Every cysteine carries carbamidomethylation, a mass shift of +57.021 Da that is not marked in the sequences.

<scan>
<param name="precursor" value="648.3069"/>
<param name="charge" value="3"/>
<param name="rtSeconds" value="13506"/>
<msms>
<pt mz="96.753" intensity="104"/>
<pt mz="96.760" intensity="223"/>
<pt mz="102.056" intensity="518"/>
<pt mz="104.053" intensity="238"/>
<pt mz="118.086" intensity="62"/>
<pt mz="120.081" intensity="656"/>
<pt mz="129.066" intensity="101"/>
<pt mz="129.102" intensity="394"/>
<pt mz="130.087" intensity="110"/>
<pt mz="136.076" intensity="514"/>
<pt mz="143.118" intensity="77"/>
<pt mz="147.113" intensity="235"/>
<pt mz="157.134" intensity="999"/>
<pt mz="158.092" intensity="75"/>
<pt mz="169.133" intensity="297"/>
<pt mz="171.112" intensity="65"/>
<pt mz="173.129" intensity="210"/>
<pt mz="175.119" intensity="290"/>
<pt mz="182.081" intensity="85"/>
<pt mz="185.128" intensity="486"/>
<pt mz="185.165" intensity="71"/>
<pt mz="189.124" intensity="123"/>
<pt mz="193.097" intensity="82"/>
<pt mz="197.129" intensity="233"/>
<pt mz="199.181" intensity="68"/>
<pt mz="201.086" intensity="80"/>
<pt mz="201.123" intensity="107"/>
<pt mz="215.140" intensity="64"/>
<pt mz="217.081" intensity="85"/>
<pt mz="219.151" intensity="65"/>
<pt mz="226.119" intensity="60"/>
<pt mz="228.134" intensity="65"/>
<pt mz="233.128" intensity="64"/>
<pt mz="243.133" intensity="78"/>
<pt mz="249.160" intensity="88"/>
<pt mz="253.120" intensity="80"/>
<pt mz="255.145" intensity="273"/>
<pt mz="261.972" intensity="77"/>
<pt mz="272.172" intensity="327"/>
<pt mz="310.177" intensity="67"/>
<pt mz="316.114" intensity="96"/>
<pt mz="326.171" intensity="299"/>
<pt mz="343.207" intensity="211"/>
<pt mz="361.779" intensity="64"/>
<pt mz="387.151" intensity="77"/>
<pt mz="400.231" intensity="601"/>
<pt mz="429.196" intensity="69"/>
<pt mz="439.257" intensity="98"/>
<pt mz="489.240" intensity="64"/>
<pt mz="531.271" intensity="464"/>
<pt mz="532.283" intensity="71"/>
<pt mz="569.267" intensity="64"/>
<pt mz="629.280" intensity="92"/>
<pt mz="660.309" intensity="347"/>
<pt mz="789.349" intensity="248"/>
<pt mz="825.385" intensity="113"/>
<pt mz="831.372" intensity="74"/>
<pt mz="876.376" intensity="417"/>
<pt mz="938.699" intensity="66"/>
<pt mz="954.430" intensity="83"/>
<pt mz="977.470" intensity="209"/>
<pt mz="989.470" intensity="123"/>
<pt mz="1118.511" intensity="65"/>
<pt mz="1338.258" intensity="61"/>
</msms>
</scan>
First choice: AIEDAEPVELSEEMGAPR
Chance of being right: 0.99
Could also be: none found
PTMs: none | Calculated monoisotopic mass: 1941.8990 Da | Mass error: -0.1 ppm | Intensity explained: 66% | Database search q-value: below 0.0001 | Stretches of unproven order: A1-I2, E3-D4, A5-E6, P7-V8
Fragment annotation: 175.12 [y1] | 272.17 [y2] | 343.21 [y3] | 400.23 [y4] | 531.27 [y5] | 660.31 [y6] | 789.35 [y7] | 876.38 [y8] | 989.47 [y9] | 1118.51 [y10] | 185.13 [b2] | 429.20 [b4] | 629.28 [b6] | 825.39 [b8] | 954.43 [b9] | 158.09 [y1-NH3] | 255.15 [y2-NH3] | 157.13 [a2] | 129.07 [internal GA] | 169.13 [internal PV-CO] | 173.13 [internal LS-CO] | 197.13 [internal PV] | 201.09 [internal AE] | 201.12 [internal LS] | 215.14 [internal IE-CO] | 217.08 [internal SE] | 226.12 [internal GAP] | 243.13 [internal IE] | 316.11 [internal EDA] | 326.17 [internal EPV] | 439.26 [internal PVEL] | 102.06 [immonium E] | 104.05 [immonium M]

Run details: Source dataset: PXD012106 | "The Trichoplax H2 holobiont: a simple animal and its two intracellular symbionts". Organism(s): Trichoplax sp. H2. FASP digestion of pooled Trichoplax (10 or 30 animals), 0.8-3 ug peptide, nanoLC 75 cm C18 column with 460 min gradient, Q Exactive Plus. Experimental condition: material: whole animals. Protein digestion was performed with trypsin. Fragmentation: HCD.